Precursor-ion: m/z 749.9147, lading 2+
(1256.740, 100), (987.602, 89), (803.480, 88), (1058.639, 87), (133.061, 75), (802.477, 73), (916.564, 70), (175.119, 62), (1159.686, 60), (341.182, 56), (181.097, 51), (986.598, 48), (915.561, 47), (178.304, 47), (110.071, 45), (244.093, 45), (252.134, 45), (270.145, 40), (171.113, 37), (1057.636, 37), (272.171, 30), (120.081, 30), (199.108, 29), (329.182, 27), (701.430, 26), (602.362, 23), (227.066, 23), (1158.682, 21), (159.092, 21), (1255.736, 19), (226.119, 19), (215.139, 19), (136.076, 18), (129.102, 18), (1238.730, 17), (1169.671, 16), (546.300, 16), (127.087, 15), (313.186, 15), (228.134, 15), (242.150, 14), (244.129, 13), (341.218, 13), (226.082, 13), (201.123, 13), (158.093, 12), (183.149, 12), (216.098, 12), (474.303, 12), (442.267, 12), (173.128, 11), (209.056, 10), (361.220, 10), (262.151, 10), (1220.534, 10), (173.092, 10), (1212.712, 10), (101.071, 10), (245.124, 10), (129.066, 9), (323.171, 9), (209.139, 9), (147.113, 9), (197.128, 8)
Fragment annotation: {"175.119": "y_1", "262.151": "y_2", "361.220": "y_3", "474.303": "y_4", "602.362": "y_5", "701.430": "y_6", "802.477": "y_7", "915.561": "y_8", "986.598": "y_9", "1057.636": "y_10", "1158.682": "y_11", "1255.736": "y_12", "244.093": "b_2", "158.093": "y_1-NH3", "245.124": "y_2-NH3", "226.082": "b_2-H2O", "227.066": "b_2-NH3", "216.098": "a_2", "226.119": "int(TAA-H2O)", "244.129": "int(TAA)", "252.134": "int(PTA-H2O)", "270.145": "int(PTA)", "329.182": "int(TVQ)", "341.182": "int(PTAA)", "341.218": "int(VQI)", "442.267": "int(ITVQ)", "101.071": "immonium Q"}
Putative IDs:
1) DQPTAAITVQIVSR, 0.99
Matched intensity: 39% | Cleavages seen: 12 of 13 | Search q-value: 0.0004 | Protein match: Alpha-2-macroglobulin (a2m, S6DEP8) | Position in protein: 467-480 | Protein's organism: Scylla paramamosain | Residues whose order the peaks leave open: D1-Q2

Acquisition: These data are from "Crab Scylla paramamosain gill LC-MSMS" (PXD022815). Material from Scylla paramamosain was analysed. Digestion: trypsin. Instrument: Orbitrap Fusion Lumos, HCD.